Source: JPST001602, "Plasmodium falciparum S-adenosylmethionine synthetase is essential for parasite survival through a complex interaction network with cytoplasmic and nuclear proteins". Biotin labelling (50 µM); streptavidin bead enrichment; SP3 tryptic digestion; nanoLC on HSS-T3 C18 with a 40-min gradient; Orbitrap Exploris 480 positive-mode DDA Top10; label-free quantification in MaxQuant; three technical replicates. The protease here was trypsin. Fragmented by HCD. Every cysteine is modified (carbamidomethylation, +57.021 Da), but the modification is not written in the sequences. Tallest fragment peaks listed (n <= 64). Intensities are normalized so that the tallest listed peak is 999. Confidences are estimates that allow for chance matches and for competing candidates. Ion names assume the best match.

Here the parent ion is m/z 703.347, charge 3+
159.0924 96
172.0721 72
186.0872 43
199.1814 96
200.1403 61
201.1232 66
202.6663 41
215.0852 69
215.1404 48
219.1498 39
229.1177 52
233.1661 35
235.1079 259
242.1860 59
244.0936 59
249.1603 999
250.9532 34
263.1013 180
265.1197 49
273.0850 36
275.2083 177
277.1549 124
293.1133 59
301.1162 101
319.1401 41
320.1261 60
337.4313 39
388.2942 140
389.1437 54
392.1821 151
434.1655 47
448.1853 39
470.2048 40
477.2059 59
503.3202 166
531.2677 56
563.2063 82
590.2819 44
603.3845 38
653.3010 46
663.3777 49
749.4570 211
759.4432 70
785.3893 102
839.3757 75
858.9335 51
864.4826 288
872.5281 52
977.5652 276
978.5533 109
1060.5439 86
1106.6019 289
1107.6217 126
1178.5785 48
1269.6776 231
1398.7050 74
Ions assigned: 275.2083 is y2; 388.2942 is y3; 503.3202 is y4; 749.4570 is y6; 864.4826 is y7; 977.5652 is y8; 1106.6019 is y9; 1269.6776 is y10; 1398.7050 is y11; 785.3893 is y13++; 858.9335 is y14++; 277.1549 is b2; 392.1821 is b3; 249.1603 is a2; 172.0721 is int(GN); 201.1232 is int(ID-CO); 229.1177 is int(ID); 235.1079 is int(DF-CO); 242.1860 is int(IK); 244.0936 is int(NE); 263.1013 is int(DF); 265.1197 is int(EY-CO); 293.1133 is int(EY); 301.1162 is int(GNE); 319.1401 is int(FGN); 320.1261 is int(DFG); 434.1655 is int(DFGN); 448.1853 is int(FGNE)
Peptide call: YIDFGNEYELDFVDIKK (confidence 99%)
Mods: none
Calculated mass: 2107.0150 Da
Share of listed intensity explained: 73%
Bonds covered: 12 of 16
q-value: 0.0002